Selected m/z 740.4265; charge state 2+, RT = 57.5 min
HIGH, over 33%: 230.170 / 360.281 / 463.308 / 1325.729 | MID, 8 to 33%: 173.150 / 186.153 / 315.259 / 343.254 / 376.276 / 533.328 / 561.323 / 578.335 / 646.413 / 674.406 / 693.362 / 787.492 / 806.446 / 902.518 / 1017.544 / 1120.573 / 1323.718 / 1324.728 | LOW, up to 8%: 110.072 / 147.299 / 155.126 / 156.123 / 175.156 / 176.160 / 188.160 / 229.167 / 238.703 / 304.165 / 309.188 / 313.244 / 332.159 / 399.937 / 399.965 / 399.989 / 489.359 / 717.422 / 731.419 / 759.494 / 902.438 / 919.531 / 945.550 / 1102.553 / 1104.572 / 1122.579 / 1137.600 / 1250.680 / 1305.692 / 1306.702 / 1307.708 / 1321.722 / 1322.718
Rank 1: [TMT6plex]-LW[Dioxidation]LLDDSK[TMT6plex] [90%]
Chemical formula: C62[13C]8H112N12[15N]2O20; Precursor mass error: -0.1 ppm; Explained intensity: 69%; Bond coverage: 7 of 7; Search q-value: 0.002; Order not fixed by the main ion series: none
Fragment ions:
230.170,cleaved tag
463.308,y_2
561.323,b_2
1017.544,b_6
578.335,y_3
902.518,b_5
343.254,b_1
674.406,b_3
315.259,a_1
1120.573,y_7-NH3
376.276,y_1
693.362,y_4
806.446,y_5
646.413,a_3
787.492,b_4
533.328,a_2
919.531,y_6
1137.600,y_7
332.159,W[Dioxidation]L internal
731.419,p-H2O(2+)
1104.572,b_7
759.494,a_4
304.165,W[Dioxidation]L-CO internal

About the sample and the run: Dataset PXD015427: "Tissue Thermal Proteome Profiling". The biological source of the sample is Rattus norvegicus. Cleaved with trypsin. Precursors were fragmented using HCD; instrument: Q Exactive.